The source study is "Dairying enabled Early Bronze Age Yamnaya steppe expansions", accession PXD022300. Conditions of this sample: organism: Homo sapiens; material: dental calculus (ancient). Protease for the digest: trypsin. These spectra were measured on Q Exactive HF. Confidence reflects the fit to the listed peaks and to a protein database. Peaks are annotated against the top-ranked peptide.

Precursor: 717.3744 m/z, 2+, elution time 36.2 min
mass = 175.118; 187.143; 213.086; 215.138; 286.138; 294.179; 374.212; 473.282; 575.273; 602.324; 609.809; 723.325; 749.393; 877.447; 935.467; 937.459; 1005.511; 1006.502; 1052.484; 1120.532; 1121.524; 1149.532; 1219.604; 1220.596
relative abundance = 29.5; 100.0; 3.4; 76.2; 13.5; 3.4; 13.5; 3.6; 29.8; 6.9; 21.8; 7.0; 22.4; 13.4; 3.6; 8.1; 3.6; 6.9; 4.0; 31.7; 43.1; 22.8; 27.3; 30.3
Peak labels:
175.12	y1
187.14	a2
215.14	b2
374.21	y3
473.28	y4
602.32	y5
749.39	y6
877.45	y7
1005.51	y8
1120.53	y9
1219.60	y10
Proposed peptide: TIVDQQFEVAQR
Est. probability: 0.99
Modifications: none | Chemical formula: C62H100N18O21 | Monoisotopic mass: 1432.7310 Da | Precursor mass error: +2.2 ppm | Share of listed intensity explained: 62% | Bonds covered: 9 of 11 | Observed mass: 1432.734 Da | Order not shown by the fragments: T1-I2, A10-Q11